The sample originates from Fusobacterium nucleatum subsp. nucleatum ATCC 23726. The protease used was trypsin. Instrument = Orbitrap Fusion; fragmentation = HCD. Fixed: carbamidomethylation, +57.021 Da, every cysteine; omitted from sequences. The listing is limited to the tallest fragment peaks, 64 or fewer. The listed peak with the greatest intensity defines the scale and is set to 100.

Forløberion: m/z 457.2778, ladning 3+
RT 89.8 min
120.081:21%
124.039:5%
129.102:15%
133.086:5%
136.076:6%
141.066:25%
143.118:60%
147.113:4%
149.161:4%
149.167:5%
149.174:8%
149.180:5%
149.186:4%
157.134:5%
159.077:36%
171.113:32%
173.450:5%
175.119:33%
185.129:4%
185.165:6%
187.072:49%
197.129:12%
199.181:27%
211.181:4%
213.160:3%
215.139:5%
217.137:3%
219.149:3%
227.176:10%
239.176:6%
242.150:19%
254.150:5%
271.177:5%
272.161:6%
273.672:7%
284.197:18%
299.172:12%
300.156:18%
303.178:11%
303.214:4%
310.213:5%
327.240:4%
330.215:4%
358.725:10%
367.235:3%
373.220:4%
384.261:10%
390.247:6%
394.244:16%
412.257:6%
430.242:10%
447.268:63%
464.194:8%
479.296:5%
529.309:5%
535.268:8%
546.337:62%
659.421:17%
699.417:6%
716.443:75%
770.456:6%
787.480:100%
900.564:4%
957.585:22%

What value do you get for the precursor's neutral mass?
The calculation (m/z − 1.00728) × 3 returns 1368.812 Da.

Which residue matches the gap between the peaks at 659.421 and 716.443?
The separation is 57.022, consistent with glycine (G) at residue mass 57.021.

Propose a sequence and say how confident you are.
{"GEILGIAGLVGSKR": "almost certain"}

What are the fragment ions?
mz,ion
787.48,y8+
716.44,y7+
447.27,y4+
546.34,y5+
143.12,internal LG-CO
187.07,b2+
159.08,a2+
175.12,y1+
171.11,internal LG
199.18,internal IL-CO
957.59,y10+
242.15,internal GIA
284.20,internal ILG
300.16,b3+
659.42,y6+
394.24,y8++
299.17,internal GIAG
358.73,y7++
227.18,internal IL
430.24,y4-NH3+
273.67,y5++
390.25,y3+
185.17,internal LV-CO
699.42,y7-NH3+
770.46,y8-NH3+
272.16,a3+
479.30,y10++
529.31,y5-NH3+
157.13,internal IA-CO
900.56,y9+
303.21,y2+
185.13,internal IA
330.22,y6++
373.22,y3-NH3+
213.16,internal LV

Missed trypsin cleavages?
Missed cleavage count: 1; located after K13.

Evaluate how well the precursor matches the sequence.
Computed m/z 457.2769, giving +1.9 ppm error.

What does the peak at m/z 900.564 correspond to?
The ion y9+ accounts for m/z 900.564: the last 9 residues (IAGLVGSKR), charge 1+.

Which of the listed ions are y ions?
y1, y2, y3, y4, y5, y6, y7, y8, y9 and y10.